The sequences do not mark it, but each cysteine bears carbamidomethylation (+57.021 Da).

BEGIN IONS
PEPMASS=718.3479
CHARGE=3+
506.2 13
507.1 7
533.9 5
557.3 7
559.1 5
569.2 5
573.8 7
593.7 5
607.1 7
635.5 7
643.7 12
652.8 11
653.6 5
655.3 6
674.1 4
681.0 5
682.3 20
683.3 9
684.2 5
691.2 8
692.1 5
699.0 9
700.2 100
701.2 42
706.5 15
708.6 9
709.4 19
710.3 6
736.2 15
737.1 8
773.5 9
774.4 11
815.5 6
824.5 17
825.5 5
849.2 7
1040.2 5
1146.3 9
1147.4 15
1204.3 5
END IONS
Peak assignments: y4 = 506.2 | y5 +T = 607.1 | y6 +E = 736.2 | y7 +L = 849.2 | y9^2+ +YT = 557.3 | b8 = 1040.2 | b10^2+ +YT = 652.8 | b11^2+ +L = 709.4 | b12^2+ +E = 773.5 | b13^2+ +T = 824.5 | b10-18^2+ = 643.7 | b11-18^2+ = 700.2 | y6 13C = 737.1
Ranked matches:
* RNDQTYYVYTLETPYAR (good, 90%)
Modifications: none | Chemical formula: C97H141N25O31 | Monoisotopic mass: 2152.0225 Da | Matched intensity: 49% | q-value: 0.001 | From protein: PsbP C-terminal domain-containing protein (KP509_39G037400, A0A8T2Q0H8)

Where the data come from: The material is from Ceratopteris richardii. Proteins were proteolysed with trypsin. Instrument = Orbitrap Fusion. MS2 resolution: low (0.5 m/z tolerance).